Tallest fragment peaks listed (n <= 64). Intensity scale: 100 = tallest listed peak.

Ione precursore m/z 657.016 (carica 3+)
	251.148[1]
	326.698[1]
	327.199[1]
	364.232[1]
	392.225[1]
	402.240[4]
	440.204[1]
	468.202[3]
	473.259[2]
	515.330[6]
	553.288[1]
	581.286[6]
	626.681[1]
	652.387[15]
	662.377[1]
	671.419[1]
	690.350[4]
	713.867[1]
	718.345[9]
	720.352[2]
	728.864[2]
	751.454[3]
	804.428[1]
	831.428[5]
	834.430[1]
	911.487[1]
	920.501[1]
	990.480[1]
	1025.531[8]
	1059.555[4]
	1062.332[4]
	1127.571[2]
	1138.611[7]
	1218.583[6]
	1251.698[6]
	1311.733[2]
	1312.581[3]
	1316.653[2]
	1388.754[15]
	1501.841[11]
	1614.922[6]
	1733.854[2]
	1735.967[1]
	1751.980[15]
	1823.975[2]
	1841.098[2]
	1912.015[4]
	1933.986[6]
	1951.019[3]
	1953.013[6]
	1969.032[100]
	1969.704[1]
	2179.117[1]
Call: GC[Carbamidomethyl]HLLHILNC[Carbamidomethyl]VHLNLR
Certainty: 0.99
Formula: C85H141N29O21S2 | Calculated monoisotopic mass: 1968.0298 Da | Bond coverage: 12 of 15 | Protein: CST complex subunit STN1 (Stn1, Q8K2X3) | Residues: 331-346 | Observed mass: 1968.026 Da
Interpreted peaks: [(515.330, "y4"), (652.387, "y5"), (326.698, "y5 2+"), (751.454, "y6"), (911.487, "y7"), (1025.531, "y8"), (1138.611, "y9"), (1251.698, "y10"), (1388.754, "y11"), (1501.841, "y12"), (1614.922, "y13"), (1751.980, "y14"), (1912.015, "y15"), (468.202, "b4"), (581.286, "b5"), (718.345, "b6"), (831.428, "b7"), (1218.583, "b10"), (440.204, "a4"), (553.288, "a5"), (690.350, "a6"), (1969.032, "parent"), (251.148, "internal HL"), (364.232, "internal HLL")]

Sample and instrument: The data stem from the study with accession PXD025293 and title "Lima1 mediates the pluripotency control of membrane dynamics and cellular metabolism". This one is from Mus musculus. Experimental condition: treatment: proximity-dependent biotinylation of Lima1 interactors; extract: anti-biotin antibody enrichment of biotinylated peptides. Digestion: trypsin. Measurements were performed with timsTOF Pro as the instrument. Fragment peaks have been charge-reduced to 1+ wherever their charge could be determined.